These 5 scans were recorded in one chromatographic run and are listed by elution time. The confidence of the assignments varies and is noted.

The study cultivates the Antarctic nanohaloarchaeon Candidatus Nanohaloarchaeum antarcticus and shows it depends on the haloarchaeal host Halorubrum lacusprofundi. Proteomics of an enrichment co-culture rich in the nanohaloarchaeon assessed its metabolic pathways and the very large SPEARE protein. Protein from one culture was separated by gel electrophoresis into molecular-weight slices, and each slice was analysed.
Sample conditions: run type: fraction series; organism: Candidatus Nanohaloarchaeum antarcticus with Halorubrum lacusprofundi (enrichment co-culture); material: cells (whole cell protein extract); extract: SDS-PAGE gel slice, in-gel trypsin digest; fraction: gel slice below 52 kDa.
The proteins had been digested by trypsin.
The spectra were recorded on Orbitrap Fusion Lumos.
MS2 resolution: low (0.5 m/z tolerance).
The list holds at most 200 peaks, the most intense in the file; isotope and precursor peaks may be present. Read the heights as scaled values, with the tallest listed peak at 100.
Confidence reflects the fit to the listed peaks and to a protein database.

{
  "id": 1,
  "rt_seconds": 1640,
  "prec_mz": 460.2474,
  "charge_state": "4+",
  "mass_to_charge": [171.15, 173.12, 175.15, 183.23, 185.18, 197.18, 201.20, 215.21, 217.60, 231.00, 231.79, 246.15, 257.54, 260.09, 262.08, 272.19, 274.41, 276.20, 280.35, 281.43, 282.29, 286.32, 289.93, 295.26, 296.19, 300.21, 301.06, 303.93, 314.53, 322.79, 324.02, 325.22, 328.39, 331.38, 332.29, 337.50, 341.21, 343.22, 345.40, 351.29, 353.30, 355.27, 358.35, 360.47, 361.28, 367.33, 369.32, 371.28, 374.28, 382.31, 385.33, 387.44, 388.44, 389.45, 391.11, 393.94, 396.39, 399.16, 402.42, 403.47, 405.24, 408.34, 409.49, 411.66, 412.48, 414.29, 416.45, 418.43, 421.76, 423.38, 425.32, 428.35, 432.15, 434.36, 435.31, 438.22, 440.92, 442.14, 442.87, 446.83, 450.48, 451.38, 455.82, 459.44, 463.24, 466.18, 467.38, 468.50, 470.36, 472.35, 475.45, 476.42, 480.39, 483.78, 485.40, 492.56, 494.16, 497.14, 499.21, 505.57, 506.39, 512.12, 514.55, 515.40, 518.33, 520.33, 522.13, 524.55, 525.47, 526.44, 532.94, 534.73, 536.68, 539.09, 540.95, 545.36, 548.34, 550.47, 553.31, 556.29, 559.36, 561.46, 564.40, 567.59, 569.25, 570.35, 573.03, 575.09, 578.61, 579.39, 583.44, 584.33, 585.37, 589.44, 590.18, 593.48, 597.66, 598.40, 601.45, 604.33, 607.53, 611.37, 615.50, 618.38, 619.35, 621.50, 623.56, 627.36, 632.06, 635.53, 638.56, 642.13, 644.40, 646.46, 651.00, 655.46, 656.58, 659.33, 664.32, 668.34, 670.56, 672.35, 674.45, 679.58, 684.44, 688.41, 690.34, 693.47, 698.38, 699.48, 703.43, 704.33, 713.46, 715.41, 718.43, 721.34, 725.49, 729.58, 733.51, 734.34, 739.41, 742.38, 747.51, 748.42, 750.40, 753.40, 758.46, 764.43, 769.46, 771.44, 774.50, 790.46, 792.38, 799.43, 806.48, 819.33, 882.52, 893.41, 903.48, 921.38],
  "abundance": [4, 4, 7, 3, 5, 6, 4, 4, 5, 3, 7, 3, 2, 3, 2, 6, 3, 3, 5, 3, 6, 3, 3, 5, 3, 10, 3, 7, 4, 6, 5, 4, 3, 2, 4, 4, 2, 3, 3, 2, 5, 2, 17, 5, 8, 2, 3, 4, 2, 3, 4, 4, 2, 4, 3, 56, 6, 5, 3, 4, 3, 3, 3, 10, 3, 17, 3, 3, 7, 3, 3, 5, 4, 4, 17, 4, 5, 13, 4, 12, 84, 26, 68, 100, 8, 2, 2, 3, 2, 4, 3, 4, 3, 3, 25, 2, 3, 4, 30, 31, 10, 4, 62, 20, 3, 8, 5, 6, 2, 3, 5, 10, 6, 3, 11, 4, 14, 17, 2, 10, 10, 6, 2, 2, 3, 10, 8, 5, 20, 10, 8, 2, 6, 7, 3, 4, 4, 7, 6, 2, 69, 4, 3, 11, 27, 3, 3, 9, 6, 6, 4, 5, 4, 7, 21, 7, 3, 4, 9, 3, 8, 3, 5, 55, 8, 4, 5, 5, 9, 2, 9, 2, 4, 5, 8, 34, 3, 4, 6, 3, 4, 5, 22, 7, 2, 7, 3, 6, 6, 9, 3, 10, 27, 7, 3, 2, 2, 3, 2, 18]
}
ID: QTIHGSGGAELAAAIRER picked at isotope +1 0.99
Modified residues: none; Theoretical neutral mass: 1835.9602 Da; Share of listed intensity explained: 34%; Order not shown by the fragments: Q1-I3, A14-E17
Labelled peaks: 450.48 y8²⁺ | 607.53 y12²⁺ | 455.82 precursor-H2O⁴⁺ | 514.55 y9²⁺ | 393.94 y7²⁺ | 679.58 y14²⁺ | 721.34 b8-NH3 | 499.21 y15³⁺ | 651.00 y13²⁺ | 358.35 y6²⁺ | 550.47 y10²⁺ | 556.29 y4-NH3 | 627.36 y5-NH3 | 664.32 b7-NH3 | 698.38 y6-NH3 | 463.24 b4-NH3 | 520.33 b5-NH3 | 175.15 y1 | 715.41 y6 | 644.40 y5 | 343.22 b3 | 699.48 y6-NH3 iso1

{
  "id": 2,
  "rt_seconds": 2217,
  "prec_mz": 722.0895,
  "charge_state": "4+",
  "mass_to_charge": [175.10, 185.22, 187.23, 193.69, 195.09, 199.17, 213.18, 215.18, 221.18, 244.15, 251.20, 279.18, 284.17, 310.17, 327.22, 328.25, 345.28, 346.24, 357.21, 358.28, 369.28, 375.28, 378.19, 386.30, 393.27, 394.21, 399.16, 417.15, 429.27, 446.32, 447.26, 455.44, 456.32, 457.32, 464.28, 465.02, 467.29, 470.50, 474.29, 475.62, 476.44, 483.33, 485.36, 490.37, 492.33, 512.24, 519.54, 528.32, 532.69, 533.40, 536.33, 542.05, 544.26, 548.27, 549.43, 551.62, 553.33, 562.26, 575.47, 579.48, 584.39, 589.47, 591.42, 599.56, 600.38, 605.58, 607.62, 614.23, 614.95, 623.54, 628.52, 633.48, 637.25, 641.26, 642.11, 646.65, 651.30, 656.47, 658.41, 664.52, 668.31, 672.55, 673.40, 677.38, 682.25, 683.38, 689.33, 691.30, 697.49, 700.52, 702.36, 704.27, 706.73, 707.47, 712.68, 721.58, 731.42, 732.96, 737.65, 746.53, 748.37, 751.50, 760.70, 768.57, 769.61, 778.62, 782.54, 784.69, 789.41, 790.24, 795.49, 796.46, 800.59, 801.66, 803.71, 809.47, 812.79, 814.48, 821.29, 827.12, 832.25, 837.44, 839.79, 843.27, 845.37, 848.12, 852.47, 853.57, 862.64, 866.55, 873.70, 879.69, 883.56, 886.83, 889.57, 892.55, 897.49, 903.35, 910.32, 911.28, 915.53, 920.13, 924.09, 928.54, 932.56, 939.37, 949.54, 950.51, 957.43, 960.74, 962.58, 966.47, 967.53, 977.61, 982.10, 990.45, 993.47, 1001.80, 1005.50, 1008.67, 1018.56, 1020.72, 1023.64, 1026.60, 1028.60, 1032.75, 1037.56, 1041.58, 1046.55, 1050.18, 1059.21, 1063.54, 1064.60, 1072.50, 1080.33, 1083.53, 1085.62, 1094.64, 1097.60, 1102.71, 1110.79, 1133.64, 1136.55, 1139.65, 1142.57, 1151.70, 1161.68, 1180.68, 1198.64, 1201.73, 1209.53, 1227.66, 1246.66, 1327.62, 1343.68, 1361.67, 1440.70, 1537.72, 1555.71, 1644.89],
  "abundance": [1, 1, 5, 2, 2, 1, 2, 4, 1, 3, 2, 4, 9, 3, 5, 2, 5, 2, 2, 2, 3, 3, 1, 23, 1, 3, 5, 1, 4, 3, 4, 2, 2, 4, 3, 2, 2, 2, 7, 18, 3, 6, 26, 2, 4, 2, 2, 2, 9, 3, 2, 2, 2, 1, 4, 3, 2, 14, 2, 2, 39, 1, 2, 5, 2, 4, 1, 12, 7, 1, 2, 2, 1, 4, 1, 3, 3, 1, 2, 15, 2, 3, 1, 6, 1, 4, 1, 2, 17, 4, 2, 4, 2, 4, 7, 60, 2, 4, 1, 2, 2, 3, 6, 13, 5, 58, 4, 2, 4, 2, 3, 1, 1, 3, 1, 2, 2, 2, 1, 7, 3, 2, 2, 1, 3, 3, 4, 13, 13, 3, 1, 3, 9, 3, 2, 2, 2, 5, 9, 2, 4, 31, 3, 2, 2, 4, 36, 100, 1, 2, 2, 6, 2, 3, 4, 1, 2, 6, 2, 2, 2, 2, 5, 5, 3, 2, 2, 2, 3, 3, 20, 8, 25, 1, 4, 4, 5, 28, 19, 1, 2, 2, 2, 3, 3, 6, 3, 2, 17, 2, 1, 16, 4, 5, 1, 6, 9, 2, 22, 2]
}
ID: GHDFALTHGFDEIDPADYDALVVPGGR picked at isotope +1 0.90
Modified residues: none; Theoretical neutral mass: 2883.3464 Da; Share of listed intensity explained: 34%; Order not shown by the fragments: G1-H2, A5-L6, T7-F10, P15-A16, P24-R27
Labelled peaks: 778.62 b14²⁺ | 584.39 y6 | 920.13 b17²⁺ | 1094.64 b20²⁺ | 485.36 y5 | 386.30 y4 | 1555.71 b14 | 1059.21 b19²⁺ | 1198.64 b11 | 697.49 y7 | 664.52 b12²⁺ | 768.57 y8 | 862.64 b16²⁺ | 1440.70 b13 | 883.56 y9 | 769.61 y8 iso1 | 1327.62 b12 | 215.18 y2-NH3 | 641.26 b6 | 1083.53 b10 | 457.32 b4 | 866.55 y9-NH3 | 1046.55 y10 | 1161.68 y11 | 751.50 y8-NH3 | 1028.60 y10-H2O | 369.28 y4-NH3 | 310.17 b3 | 195.09 b2 | 642.11 b6 iso1

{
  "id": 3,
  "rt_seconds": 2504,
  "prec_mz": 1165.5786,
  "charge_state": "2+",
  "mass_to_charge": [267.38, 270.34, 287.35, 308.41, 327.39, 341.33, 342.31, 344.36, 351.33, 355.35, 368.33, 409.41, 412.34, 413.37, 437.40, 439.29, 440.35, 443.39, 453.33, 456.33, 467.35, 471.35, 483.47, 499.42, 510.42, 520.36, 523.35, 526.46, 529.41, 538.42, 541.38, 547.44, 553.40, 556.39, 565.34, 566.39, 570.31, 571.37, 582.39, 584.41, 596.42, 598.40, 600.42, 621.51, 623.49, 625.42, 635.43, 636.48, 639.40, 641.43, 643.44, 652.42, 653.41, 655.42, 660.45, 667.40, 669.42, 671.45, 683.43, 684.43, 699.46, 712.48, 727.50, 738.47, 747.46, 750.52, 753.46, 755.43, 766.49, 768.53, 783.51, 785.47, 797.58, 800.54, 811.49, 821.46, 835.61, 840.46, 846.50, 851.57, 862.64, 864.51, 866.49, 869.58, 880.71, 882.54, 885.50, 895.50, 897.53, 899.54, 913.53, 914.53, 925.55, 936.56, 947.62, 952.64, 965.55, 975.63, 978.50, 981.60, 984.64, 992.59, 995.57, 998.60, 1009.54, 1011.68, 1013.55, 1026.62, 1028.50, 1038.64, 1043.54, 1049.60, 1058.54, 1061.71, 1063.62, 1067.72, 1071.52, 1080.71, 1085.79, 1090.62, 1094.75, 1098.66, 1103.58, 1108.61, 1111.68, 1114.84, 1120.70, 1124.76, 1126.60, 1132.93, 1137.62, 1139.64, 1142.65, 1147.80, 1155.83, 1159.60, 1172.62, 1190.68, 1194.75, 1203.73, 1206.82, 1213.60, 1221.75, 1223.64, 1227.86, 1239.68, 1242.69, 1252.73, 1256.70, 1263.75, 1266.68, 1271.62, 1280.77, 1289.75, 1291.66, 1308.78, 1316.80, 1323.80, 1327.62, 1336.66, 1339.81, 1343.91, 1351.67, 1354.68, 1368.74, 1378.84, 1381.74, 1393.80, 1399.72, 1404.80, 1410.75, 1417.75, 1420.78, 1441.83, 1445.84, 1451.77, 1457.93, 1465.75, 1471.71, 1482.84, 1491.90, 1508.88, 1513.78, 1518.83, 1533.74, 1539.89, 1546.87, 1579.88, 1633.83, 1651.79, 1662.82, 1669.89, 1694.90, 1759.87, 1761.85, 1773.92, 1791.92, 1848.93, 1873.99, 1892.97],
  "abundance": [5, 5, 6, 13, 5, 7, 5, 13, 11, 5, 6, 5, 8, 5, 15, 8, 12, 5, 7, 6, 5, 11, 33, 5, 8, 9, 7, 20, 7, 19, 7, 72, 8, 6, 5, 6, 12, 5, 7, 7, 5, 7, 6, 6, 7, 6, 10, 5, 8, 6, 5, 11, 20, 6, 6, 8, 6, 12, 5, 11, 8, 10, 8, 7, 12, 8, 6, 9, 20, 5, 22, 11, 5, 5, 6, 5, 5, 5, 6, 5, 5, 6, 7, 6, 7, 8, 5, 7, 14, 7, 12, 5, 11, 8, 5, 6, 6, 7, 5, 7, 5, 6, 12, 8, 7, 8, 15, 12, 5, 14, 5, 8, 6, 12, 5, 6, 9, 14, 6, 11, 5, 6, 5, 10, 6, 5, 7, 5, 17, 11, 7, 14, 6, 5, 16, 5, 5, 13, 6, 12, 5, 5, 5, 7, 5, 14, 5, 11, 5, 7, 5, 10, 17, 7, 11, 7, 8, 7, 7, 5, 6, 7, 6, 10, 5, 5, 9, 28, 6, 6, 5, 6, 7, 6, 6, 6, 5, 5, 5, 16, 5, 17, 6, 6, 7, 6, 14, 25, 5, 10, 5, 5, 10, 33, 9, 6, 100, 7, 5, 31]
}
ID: VAHETPDADLIEINVADFFGR picked at isotope +1 0.99
Modified residues: none; Theoretical neutral mass: 2328.1386 Da; Share of listed intensity explained: 23%; Order not shown by the fragments: V1-H3, I11-E12, F18-R21
Labelled peaks: 1791.92 y16 | 1892.97 y17 | 1393.80 y12 | 1579.88 y14 | 526.46 y4 | 538.42 b5 | 1508.88 y13 | 1280.77 y11 | 437.40 b4 | 1038.64 y9 | 308.41 b3 | 925.55 y8 | 1291.66 b12 | 712.48 y6 | 1694.90 y15 | 635.43 b6 | 520.36 b5-H2O | 750.52 b7 | 510.42 a5 | 1049.60 b10 | 936.56 b9 | 1404.80 b13 | 641.43 y5 | 811.49 y7 | 1518.83 b14 | 636.48 b6 iso1 | 821.46 b8

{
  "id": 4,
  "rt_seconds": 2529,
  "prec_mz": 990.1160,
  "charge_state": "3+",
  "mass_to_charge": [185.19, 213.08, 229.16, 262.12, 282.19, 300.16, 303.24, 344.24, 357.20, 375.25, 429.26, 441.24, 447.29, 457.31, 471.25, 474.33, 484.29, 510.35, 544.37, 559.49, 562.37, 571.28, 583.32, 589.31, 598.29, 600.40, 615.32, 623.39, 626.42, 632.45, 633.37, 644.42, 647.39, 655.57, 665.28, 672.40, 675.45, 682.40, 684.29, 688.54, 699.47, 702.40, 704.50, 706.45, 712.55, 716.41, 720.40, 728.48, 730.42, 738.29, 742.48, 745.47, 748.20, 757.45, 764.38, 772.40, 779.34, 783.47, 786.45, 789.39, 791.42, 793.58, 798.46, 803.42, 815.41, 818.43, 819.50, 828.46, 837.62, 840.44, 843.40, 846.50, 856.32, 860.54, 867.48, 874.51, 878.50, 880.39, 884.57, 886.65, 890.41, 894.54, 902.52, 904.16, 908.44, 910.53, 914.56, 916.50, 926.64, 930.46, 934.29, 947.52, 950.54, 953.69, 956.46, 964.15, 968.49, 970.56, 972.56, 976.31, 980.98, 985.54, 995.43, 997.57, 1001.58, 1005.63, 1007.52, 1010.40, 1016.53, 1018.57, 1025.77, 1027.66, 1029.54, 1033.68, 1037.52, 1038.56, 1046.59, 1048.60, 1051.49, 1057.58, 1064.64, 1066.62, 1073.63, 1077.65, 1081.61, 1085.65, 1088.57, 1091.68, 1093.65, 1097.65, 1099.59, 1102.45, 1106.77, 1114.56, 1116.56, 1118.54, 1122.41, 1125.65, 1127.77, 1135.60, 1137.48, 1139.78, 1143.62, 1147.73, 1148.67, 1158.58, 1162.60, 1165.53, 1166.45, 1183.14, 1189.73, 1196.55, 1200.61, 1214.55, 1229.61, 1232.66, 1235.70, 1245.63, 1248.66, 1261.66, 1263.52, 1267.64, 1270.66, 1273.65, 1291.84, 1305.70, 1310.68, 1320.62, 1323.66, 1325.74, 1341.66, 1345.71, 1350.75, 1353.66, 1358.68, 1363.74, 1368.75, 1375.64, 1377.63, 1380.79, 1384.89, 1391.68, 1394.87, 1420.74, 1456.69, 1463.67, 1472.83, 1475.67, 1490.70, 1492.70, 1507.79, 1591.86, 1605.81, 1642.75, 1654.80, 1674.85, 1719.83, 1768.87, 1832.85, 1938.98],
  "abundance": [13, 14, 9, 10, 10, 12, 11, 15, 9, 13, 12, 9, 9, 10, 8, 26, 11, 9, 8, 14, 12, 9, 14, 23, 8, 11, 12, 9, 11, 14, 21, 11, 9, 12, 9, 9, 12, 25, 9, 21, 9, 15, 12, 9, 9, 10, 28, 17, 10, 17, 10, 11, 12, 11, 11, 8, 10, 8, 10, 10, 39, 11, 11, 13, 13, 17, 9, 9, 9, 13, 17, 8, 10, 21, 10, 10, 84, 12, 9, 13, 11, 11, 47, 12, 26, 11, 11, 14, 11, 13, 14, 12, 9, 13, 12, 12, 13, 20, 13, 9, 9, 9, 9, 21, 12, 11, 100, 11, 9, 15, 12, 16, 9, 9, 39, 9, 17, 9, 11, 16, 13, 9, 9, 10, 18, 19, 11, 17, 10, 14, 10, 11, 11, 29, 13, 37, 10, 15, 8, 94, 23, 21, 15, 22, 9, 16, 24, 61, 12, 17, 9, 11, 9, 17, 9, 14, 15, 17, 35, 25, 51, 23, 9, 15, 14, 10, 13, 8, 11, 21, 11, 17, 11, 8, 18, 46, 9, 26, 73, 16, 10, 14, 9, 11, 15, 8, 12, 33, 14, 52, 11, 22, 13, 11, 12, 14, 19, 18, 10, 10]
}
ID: DPSFDADEKEEIVEDLQESAMDVISR picked at isotope +1 0.99
Modified residues: none; Theoretical neutral mass: 2966.3339 Da; Share of listed intensity explained: 28%; Order not shown by the fragments: D1-P2, D5-A6, D7-E11, S25-R26
Labelled peaks: 1007.52 y9 | 1135.60 y10 | 878.50 y8 | 1492.70 y13 | 1263.52 b11 | 1363.74 y12 | 791.42 y7 | 1118.54 y10-NH3 | 1248.66 y11 | 1475.67 b13 | 720.40 y6 | 474.33 y4 | 589.31 y5 | 1591.86 y14 | 633.37 b6 | 860.54 b15²⁺ or y8-H2O | 1719.83 b15 | 1345.71 y12-H2O | 702.40 y6-H2O | 213.08 b2 | 632.45 b11²⁺ | 375.25 y3 | 300.16 b3 | 615.32 b6-H2O | 457.31 y4-NH3 | 1832.85 b16 | 262.12 y2 | 980.98 b17²⁺ | 447.29 b4 | 1353.66 b24²⁺

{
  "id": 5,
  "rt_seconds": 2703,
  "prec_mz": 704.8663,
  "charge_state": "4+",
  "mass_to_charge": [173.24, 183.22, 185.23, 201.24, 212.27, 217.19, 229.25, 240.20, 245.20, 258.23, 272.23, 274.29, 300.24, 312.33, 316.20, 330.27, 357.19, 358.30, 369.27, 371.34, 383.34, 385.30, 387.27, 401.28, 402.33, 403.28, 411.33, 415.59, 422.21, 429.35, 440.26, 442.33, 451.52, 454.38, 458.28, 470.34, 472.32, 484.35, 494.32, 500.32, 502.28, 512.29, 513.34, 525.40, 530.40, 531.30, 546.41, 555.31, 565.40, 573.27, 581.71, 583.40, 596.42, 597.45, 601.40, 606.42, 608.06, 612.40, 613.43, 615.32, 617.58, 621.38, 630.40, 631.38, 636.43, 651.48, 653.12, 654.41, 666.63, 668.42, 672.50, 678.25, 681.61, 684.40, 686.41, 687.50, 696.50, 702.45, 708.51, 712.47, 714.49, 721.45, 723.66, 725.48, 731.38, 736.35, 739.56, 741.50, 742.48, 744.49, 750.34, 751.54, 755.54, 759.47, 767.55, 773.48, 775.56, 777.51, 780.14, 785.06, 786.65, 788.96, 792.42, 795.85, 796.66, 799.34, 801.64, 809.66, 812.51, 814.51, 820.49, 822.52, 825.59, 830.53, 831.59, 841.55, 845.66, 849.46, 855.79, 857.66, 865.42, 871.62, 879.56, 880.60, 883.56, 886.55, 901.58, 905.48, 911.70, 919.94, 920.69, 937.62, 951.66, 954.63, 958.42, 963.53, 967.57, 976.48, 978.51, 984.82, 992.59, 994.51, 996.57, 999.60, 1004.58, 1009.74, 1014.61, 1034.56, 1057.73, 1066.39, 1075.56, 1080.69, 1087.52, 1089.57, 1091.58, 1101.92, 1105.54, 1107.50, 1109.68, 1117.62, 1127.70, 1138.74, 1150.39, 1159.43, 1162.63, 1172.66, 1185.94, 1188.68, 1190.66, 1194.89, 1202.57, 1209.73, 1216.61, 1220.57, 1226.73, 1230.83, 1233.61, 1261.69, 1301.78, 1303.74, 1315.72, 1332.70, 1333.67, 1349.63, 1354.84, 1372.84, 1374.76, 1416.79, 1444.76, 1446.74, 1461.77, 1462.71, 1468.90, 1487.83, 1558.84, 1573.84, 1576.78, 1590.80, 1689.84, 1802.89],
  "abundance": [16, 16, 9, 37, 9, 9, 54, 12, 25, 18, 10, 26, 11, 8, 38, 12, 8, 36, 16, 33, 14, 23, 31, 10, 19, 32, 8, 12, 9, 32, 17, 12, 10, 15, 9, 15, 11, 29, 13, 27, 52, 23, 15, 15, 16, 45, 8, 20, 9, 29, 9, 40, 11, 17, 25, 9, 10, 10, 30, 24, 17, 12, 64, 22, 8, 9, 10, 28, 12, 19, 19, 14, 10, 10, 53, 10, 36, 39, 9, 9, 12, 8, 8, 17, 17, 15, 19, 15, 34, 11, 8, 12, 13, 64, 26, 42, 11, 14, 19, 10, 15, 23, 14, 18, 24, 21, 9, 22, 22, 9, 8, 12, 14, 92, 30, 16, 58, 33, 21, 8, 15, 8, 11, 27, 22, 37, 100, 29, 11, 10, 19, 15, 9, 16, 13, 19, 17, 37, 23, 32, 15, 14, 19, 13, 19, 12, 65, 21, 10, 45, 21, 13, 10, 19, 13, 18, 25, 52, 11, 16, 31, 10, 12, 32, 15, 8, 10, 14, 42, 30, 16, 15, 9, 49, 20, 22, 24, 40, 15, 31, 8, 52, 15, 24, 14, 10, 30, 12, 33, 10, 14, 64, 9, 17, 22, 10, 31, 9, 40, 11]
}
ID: AIAEQTGVDEYRAELLPEEKVEAVR picked at isotope +1 0.20; TVGQFTLC[Carbamidomethyl]MAPVHLRGFNVADVQKK 0.15
The evidence is split between these peptides.
Labelled peaks (first sequence): 901.58 y15²⁺ | 830.53 y7 | 1014.61 b10 | 831.59 y7 iso1 | 573.27 y5 | 880.60 b16²⁺ | 274.29 y2 | 767.55 b14²⁺ | 385.30 b4 | 1372.84 y24²⁺ | 185.23 b2